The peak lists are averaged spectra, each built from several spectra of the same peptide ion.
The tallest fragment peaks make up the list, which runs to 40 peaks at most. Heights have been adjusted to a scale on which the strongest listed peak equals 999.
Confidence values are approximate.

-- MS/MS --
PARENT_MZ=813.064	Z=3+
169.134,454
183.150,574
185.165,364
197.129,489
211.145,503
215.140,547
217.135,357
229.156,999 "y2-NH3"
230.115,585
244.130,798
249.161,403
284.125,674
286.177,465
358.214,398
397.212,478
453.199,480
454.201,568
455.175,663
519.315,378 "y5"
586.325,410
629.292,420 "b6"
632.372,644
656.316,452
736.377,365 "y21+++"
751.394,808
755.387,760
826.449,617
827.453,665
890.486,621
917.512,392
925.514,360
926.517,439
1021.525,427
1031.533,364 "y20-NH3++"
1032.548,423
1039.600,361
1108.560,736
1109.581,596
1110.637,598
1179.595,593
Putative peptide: TEQQAASLEETAASMEQLTATVK - 0.45 or TEQQASALEETAASMEQLTATVK - 0.10
More than one peptide fits the precursor and some of the fragments.

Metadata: Organism: Escherichia coli. The experiment used HCD for fragmentation.